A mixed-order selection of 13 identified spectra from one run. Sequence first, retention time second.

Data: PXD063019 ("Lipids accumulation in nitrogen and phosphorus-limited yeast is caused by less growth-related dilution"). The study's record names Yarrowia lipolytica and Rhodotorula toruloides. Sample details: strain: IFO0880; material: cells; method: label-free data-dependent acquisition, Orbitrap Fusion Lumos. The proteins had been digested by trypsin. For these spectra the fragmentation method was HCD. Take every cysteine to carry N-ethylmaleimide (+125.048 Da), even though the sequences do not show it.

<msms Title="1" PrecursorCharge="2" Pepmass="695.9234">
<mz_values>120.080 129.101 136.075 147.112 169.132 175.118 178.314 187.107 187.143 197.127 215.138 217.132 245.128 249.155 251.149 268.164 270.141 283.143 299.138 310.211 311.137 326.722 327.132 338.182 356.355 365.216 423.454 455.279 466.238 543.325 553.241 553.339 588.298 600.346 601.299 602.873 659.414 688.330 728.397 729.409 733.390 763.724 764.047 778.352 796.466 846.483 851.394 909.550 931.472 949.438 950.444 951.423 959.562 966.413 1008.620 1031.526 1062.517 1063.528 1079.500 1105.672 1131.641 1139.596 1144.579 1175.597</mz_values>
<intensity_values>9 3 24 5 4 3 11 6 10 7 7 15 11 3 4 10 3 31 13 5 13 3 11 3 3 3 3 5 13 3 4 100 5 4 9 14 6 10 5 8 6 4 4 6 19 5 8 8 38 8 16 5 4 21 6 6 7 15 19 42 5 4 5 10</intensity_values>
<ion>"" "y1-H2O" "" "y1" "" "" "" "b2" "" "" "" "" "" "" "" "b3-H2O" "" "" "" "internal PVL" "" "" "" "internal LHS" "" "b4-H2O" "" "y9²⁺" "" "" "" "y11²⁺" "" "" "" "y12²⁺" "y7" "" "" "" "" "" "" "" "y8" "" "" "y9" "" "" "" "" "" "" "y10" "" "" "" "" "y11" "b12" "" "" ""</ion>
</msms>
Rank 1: VSVPVLHSGAALLK
Est. probability: 99%
Likely also present: FYIDYSGPANDK/2 at m/z 695.32, with 311.137: b2 | 688.330: y7 | 851.394: y8 | 966.413: y9 | 1079.500: y10
tR = 60.8 min

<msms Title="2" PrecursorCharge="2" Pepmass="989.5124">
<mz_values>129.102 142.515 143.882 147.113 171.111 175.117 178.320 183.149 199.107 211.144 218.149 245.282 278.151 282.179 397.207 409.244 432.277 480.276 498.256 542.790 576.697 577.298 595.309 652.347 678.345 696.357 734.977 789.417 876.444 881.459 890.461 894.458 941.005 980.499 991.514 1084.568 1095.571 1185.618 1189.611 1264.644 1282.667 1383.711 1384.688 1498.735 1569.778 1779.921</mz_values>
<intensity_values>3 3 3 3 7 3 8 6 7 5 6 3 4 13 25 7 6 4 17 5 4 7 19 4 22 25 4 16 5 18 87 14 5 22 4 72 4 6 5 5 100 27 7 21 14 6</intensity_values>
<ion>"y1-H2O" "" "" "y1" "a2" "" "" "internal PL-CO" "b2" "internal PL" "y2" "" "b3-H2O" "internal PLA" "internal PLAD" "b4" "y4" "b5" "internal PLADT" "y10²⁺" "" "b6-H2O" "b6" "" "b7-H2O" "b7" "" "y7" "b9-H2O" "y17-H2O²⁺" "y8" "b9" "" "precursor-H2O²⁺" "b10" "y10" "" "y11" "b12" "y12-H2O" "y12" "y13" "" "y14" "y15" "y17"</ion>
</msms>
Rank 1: PTPLADTPTPPTPMETIAK
Est. probability: 99%
tR = 66.8 min

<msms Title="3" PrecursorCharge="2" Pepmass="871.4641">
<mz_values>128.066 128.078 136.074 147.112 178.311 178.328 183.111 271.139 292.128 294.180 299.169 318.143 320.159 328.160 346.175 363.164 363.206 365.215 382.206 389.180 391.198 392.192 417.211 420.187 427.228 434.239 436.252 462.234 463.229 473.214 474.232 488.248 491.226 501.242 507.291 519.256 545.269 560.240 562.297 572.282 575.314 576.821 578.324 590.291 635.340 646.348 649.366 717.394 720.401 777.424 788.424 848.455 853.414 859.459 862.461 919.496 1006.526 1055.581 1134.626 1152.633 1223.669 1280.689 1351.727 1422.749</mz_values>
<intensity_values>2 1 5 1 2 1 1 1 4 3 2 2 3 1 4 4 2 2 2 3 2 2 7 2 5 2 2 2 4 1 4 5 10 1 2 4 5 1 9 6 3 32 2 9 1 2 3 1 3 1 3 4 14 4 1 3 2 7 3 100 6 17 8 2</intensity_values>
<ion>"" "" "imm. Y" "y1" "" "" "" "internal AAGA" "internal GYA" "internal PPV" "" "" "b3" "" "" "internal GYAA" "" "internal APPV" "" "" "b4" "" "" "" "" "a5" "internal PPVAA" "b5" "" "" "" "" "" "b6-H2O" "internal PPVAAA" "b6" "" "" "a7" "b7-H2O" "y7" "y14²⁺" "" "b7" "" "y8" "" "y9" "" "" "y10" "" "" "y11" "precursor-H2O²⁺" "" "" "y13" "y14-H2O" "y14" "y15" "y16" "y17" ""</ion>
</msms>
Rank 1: VGYAAGAPPVAAAAAAGAASK
Est. probability: 99%
tR = 50.8 min

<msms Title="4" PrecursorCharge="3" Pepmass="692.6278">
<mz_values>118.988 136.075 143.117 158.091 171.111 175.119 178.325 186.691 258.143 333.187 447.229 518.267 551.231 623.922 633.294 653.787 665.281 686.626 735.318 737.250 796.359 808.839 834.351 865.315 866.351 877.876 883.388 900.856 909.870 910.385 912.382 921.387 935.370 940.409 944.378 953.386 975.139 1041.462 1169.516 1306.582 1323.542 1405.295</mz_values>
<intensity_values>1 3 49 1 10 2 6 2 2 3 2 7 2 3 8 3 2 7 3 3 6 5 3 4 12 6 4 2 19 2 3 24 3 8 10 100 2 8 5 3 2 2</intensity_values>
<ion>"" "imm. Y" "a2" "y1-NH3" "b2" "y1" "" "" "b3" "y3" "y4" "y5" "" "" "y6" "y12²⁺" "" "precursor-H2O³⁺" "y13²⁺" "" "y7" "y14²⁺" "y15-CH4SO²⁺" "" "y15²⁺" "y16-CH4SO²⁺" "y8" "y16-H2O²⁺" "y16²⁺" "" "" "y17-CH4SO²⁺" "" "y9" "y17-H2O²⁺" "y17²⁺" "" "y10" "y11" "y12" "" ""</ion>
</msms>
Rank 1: GISSDM[+15.9949]YHQTGSYDANASR
Est. probability: 99%
tR = 26.2 min

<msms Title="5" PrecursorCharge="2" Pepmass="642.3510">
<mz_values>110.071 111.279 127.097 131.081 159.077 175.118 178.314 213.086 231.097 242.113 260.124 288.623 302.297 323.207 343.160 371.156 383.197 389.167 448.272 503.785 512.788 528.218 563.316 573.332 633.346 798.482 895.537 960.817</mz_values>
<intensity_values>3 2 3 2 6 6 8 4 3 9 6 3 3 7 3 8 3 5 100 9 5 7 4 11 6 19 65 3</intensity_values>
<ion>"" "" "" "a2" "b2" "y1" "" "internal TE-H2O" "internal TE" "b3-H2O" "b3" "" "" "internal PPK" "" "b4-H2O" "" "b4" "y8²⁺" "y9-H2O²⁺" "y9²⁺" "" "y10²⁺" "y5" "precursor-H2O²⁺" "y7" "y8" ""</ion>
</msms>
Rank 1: SATEPPKPSITR
Est. probability: 99%
tR = 26.3 min

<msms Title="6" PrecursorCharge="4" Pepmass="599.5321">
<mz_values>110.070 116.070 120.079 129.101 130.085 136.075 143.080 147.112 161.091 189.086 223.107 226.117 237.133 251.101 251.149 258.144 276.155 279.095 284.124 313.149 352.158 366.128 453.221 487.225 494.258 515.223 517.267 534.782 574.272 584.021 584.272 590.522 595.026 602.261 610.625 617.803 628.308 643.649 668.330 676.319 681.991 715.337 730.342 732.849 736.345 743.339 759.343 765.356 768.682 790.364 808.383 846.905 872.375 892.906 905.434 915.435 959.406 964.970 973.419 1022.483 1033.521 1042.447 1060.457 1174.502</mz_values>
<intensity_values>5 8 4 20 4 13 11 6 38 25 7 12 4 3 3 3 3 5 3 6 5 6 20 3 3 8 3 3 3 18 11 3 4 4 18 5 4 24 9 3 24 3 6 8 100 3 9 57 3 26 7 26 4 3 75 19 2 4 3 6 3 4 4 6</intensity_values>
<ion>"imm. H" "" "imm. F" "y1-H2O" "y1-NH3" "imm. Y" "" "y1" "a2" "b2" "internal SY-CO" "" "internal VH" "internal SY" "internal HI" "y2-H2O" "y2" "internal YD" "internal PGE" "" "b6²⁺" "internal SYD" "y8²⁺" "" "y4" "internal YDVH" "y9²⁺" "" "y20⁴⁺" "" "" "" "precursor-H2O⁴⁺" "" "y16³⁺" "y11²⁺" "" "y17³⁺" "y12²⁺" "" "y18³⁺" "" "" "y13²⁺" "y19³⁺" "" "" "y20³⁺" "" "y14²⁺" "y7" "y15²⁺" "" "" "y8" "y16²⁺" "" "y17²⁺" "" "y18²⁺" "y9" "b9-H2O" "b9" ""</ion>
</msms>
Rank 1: TSYDVHIDETSNKPGEQAFEK
Est. probability: 99%
tR = 40.9 min

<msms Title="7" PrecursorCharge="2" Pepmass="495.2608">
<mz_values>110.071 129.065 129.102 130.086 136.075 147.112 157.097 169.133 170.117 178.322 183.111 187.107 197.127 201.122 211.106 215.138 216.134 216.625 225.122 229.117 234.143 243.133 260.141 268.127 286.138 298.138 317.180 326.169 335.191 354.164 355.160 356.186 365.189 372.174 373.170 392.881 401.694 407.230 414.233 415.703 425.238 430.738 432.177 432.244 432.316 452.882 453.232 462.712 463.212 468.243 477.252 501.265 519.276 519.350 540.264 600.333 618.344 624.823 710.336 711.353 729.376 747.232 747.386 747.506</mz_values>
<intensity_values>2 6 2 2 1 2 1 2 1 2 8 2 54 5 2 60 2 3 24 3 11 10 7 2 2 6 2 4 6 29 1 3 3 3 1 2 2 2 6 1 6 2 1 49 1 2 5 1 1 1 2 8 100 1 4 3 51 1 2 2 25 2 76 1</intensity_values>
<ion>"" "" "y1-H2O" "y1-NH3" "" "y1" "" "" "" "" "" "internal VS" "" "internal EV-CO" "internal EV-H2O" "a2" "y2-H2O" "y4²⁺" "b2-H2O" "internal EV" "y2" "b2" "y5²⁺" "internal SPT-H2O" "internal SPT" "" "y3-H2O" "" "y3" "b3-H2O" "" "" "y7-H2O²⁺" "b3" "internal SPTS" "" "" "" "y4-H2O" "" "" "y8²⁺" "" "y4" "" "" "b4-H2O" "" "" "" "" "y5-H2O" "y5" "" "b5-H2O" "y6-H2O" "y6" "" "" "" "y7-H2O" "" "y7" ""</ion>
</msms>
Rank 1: EIEVSPTSK
Est. probability: 99%
tR = 27.7 min

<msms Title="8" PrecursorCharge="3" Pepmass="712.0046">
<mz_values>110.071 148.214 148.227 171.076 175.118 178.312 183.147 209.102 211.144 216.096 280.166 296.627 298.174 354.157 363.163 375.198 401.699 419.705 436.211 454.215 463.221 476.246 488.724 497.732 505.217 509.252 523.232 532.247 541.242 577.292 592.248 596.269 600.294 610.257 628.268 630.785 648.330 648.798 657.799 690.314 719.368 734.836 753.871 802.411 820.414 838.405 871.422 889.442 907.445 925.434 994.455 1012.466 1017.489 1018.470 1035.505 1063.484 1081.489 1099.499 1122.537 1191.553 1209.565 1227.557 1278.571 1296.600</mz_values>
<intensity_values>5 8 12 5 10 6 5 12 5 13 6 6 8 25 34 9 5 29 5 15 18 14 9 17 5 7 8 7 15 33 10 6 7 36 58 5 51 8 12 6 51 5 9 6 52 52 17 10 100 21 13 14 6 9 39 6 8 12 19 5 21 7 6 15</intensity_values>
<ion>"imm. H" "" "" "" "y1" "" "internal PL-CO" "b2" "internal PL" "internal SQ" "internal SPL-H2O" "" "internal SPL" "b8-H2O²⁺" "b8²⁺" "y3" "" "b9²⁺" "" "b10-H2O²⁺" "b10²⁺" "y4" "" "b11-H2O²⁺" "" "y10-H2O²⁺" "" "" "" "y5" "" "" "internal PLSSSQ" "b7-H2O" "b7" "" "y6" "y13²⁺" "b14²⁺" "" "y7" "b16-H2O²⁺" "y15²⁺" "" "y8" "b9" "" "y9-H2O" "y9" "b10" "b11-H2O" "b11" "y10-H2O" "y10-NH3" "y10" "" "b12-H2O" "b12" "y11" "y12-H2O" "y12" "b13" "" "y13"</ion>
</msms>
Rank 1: HAASSSSPLSSSQSTAATTAER
Est. probability: 99%
tR = 26.5 min

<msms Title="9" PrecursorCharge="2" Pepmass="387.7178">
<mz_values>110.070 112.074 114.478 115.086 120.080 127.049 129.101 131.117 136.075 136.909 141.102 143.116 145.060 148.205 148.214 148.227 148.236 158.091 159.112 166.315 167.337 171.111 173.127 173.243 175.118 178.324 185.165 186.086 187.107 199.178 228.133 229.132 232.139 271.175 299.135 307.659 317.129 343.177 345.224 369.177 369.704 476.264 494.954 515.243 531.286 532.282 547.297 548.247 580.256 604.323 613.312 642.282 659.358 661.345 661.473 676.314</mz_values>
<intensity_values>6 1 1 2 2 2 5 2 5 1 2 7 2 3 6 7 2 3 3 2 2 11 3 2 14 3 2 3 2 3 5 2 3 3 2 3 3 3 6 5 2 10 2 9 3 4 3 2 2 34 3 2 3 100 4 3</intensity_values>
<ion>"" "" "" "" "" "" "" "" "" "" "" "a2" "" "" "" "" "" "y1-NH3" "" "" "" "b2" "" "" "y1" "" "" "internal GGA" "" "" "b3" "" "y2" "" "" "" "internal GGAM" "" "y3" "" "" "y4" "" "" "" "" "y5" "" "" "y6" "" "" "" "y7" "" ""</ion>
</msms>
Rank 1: IGGAMLGR
Est. probability: 99%
tR = 34.3 min

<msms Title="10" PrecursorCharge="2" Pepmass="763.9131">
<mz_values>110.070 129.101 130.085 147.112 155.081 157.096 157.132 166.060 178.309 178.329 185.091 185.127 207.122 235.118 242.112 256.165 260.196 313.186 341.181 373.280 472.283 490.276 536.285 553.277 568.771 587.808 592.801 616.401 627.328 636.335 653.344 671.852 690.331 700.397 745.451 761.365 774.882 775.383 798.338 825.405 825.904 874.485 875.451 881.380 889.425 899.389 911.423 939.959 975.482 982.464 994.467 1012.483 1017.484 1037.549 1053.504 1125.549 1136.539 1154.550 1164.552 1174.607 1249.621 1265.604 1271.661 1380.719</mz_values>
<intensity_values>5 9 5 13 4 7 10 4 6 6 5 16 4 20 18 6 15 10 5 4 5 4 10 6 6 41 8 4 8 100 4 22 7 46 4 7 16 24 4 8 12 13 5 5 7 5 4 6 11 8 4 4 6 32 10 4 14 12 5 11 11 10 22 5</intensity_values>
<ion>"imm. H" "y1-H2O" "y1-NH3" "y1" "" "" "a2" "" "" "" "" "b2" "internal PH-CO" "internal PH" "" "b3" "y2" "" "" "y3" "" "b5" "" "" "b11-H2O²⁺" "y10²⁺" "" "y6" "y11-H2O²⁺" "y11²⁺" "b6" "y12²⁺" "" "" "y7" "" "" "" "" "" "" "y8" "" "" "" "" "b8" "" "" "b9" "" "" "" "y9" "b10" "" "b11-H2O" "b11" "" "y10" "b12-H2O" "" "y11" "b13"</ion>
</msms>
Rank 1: ALAPHYEEAATILK
Est. probability: 99%
Likely also present: SPGVAEVTPSVTFQQAHYQSR/3 at m/z 763.71, with 185.091: b2 | 242.112: b3 | 341.181: b4 | 690.331: y5 | 761.365: y6 | 889.425: y7 | 1017.484: y8 | 1164.552: y9 | 1265.604: y10
tR = 52.0 min

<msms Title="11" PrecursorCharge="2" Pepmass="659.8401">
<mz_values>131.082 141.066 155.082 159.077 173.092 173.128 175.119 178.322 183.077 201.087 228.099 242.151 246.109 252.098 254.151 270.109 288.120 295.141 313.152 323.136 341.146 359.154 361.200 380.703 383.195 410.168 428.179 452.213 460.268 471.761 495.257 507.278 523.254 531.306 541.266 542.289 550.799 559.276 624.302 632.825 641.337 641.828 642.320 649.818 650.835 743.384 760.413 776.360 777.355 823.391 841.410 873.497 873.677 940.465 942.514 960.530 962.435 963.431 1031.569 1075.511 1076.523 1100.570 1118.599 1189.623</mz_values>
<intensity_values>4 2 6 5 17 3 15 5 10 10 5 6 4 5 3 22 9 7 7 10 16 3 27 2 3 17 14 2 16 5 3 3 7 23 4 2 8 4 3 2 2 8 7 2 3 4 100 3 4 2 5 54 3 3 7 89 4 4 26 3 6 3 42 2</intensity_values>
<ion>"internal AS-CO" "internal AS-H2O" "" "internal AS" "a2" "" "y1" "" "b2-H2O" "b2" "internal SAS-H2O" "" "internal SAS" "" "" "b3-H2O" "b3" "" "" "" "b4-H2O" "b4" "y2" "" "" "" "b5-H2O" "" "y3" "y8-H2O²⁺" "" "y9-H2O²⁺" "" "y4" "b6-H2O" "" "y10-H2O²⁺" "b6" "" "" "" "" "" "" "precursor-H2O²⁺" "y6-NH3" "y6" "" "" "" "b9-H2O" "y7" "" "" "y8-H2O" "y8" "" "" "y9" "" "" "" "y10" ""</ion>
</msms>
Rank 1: EASASLTQAVWR
Est. probability: 99%
tR = 54.9 min

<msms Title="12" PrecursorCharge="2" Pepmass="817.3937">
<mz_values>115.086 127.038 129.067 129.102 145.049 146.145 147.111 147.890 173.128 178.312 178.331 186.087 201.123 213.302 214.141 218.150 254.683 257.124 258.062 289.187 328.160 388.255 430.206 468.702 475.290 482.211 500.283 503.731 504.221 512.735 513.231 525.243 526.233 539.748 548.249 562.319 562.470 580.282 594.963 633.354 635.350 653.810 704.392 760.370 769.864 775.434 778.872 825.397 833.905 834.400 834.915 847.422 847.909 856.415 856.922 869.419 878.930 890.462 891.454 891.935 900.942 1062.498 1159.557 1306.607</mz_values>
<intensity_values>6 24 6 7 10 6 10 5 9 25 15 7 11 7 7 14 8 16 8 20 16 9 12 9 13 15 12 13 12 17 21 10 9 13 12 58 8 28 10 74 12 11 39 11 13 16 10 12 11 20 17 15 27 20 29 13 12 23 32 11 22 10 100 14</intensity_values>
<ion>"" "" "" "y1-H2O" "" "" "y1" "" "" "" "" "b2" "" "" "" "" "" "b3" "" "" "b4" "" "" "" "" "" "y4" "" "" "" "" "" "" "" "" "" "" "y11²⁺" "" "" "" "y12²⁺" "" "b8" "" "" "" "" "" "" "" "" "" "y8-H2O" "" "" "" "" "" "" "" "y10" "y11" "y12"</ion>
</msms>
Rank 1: GQAAFPSTGETSPQQK
Est. probability: 99%
tR = 31.7 min

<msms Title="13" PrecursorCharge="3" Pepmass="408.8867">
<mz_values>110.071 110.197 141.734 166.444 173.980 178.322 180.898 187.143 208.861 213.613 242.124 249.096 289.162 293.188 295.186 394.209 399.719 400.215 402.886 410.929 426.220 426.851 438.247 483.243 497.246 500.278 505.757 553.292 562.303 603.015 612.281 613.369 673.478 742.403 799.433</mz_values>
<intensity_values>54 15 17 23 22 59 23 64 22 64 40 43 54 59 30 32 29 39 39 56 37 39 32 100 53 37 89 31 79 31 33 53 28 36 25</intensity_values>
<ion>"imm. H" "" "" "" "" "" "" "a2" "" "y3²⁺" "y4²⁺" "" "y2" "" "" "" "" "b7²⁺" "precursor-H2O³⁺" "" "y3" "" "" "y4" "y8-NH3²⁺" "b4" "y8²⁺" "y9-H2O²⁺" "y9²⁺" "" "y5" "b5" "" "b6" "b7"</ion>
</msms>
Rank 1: TLRELEGHNR
Est. probability: 99%
tR = 17.6 min